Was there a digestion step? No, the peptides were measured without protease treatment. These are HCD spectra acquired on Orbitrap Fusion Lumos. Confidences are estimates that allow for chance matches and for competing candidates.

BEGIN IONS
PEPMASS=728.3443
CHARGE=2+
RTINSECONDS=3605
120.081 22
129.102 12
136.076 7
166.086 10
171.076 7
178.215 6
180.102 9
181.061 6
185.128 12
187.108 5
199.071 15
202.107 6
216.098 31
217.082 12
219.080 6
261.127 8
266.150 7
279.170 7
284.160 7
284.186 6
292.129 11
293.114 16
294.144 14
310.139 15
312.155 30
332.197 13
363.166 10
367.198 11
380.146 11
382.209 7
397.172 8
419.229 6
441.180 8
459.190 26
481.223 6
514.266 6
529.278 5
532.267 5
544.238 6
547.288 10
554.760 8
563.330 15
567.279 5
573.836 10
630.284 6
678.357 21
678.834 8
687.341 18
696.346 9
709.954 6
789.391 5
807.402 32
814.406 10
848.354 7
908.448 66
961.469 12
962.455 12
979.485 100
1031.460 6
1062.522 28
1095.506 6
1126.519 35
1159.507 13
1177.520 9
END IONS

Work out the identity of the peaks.
- imm. F, 120.081
- y(1), 166.086
- b(2)-H2O, 199.071
- b(2), 217.082
- internal-M(ox)A, 219.080
- internal-IM(ox), 261.127
- y(2), 279.170
- b(3)-H2O, 312.155
- b(4)-H2O, 459.190
- y(9)-H2O++, 554.760
- y(4), 563.330
- y(5), 678.357
- precursor-CH4SO++, 696.346
- y(6)-H2O, 789.391
- y(6), 807.402
- y(7), 908.448
- y(8)-H2O, 961.469
- y(8)-NH3, 962.455
- y(8), 979.485
- y(9)-CH4SO, 1062.522
- y(9), 1126.519
- b(10)-H2O, 1159.507
- b(10), 1177.520

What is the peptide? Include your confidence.
ESIM(ox)ATEDRQLF
ID confidence: confident

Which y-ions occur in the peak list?
y1, y2, y4, y5, y6, y7, y8 and y9.